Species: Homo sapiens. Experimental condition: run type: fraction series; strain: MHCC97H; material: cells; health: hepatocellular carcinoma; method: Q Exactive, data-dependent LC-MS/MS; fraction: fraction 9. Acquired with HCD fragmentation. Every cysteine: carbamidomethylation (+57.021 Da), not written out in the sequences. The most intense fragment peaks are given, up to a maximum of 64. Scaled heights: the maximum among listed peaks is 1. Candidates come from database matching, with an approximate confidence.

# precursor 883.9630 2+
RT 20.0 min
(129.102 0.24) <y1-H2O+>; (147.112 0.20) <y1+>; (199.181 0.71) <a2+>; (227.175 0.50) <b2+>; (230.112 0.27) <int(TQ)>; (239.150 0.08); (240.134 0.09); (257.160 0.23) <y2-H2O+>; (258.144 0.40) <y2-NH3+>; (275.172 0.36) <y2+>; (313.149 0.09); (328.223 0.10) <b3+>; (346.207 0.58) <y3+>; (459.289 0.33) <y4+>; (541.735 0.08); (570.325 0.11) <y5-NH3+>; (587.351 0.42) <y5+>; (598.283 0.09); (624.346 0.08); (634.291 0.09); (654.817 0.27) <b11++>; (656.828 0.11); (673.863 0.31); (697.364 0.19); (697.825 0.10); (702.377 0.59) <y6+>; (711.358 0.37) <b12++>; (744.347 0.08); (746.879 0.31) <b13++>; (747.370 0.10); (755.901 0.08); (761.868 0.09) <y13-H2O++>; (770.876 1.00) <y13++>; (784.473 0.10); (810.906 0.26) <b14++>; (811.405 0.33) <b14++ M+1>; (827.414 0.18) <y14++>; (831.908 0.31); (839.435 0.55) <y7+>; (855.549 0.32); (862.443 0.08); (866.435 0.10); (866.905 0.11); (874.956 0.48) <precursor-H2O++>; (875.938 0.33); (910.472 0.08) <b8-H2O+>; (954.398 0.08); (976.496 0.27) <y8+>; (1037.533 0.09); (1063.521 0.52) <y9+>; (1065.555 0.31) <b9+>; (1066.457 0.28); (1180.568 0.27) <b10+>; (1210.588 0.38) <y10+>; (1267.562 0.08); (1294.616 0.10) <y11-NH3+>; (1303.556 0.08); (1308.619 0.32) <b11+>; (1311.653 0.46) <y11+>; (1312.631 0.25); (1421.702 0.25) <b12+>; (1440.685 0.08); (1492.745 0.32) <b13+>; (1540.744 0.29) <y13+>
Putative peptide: LITQTFSHHN[+0.9840]QLAQK
Confidence in the match: secure, 98%
Mods: deamidation on N10
Molecular formula: C78H123N23O24
Precursor error: +0.2 ppm
Intensity explained: 76%
Bond coverage: 14 of 14
Protein match: Nuclear migration protein nudC (NUDC, Q9Y266)
Protein's organism: Homo sapiens
Neutral mass: 1765.911 Da